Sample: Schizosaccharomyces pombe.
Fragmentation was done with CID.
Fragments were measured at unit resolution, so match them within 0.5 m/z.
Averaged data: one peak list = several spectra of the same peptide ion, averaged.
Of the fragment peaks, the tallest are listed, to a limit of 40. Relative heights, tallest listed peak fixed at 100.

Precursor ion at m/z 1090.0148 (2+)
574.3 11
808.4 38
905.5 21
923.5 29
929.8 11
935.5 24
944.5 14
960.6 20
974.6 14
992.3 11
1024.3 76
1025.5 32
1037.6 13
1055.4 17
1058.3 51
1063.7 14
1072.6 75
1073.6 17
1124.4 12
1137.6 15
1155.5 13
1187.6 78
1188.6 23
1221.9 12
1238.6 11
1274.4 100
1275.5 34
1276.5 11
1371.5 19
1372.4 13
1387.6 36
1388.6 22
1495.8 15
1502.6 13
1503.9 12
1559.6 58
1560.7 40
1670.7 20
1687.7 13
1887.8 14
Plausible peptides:
1) YQSLQGDLSYTDSM(ox)SNLLK (prob. 99%)
Modified residues: oxidation on M14
Molecular formula: C93H147N23O35S
Monoisotopic mass: 2178.0151 Da
Backbone bonds with an ion: 11 of 18
Source protein: SWI/SNF and RSC complexes subunit ssr4 (ssr4, Q9P7Y0)
Identified fragments:
574.3 11 y5
808.4 38 y7
905.5 21 b8
923.5 29 y8
929.8 11 unassigned
935.5 24 y17-H2O++
944.5 14 y17++
960.6 20 unassigned
974.6 14 unassigned
992.3 11 b9
1024.3 76 y9
1025.5 32 y9 isotope
1037.6 13 unassigned
1055.4 17 unassigned
1058.3 51 unassigned
1063.7 14 unassigned
1072.6 75 unassigned
1073.6 17 unassigned
1124.4 12 unassigned
1137.6 15 b10-H2O
1155.5 13 b10
1187.6 78 y10
1188.6 23 y10 isotope
1221.9 12 unassigned
1238.6 11 b11-H2O
1274.4 100 y11
1275.5 34 y11 isotope
1276.5 11 unassigned
1371.5 19 b12
1372.4 13 b12 isotope
1387.6 36 y12
1388.6 22 y12 isotope
1495.8 15 unassigned
1502.6 13 y13
1503.9 12 unassigned
1559.6 58 y14
1560.7 40 y14 isotope
1670.7 20 y15-NH3
1687.7 13 y15
1887.8 14 y17